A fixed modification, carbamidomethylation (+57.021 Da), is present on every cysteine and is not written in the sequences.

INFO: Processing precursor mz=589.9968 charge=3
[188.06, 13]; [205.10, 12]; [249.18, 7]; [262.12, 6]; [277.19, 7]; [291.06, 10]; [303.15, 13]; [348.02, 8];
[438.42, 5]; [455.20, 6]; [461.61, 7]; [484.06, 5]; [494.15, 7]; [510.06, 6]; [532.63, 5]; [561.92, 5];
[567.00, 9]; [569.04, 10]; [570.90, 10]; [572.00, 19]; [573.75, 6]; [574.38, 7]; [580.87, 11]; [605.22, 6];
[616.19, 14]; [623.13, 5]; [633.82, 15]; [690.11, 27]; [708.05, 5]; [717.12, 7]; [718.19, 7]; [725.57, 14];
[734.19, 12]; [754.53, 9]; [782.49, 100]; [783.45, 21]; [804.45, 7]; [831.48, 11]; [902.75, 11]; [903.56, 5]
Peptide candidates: {"GM[Oxidation]GGAFVLVLYDEIK[Label:13C(6)]K[Label:13C(6)]": 0.90}
Mods: oxidation on M2, a heavy SILAC label on K15 and a heavy SILAC label on K16
Elemental formula: C69[13C]12H130N18O23S
Monoisotopic mass: 1766.9680 Da
Cleavages seen: 6 of 15
Fragment assignments: 205.10: b2; 262.12: b3; 291.06: a4; 567.00: y9^2; 616.19: y10^2; 690.11: y11^2; 725.57: y12^2; 782.49: y14^2

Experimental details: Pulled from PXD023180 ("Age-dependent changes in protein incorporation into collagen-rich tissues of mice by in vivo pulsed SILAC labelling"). The sample was prepared from Mus musculus. Digestion was done with trypsin. Fragmentation: CID. Fragment tolerance: 0.5 m/z.